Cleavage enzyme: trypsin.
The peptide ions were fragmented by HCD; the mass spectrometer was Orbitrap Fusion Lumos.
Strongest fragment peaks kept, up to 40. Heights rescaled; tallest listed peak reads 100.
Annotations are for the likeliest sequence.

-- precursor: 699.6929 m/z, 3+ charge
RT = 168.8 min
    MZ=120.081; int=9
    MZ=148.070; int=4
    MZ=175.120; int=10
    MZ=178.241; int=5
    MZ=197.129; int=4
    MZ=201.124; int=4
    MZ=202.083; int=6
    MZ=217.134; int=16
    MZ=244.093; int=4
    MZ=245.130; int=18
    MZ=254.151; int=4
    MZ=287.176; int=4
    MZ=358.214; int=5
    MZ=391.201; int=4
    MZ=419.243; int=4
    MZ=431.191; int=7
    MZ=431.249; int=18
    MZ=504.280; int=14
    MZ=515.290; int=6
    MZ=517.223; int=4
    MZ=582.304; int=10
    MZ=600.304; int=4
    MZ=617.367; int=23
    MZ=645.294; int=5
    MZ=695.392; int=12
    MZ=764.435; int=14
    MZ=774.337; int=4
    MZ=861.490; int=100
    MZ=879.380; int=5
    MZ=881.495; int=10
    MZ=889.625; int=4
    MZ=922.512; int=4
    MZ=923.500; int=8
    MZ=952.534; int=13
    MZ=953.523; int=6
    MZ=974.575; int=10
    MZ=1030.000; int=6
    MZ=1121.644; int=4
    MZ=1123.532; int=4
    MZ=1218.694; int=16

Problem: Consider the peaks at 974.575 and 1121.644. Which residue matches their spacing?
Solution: The two peaks differ by 147.069; this matches phenylalanine (F), residue mass 147.068.

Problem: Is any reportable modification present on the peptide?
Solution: The answer is no.

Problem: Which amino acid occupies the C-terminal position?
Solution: That is arginine (R).

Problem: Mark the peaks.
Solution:
ion	m/z
imm F	120.08
y1	175.12
b2	202.08
int(PF-CO)	217.13
int(DQ)	244.09
int(PF)	245.13
int(PFL)	358.21
y3	391.20
y7++	431.25
y4	504.28
b5	517.22
y5	617.37
b6	645.29
y6	764.44
b7-H2O	774.34
y7	861.49
b8	879.38
y8	974.58
y9	1121.64
b10	1123.53
y10	1218.69

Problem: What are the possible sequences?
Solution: NSSIDQFSPFLPFLLSER, probability 99%
Likely co-fragmented peptide: VTAADAAVFGQIASVIYPFR/3 at m/z 699.38, with b2 201.12, y3 419.24, y4 582.30, b7 600.30, y5 695.39, y7 881.50, y8 952.53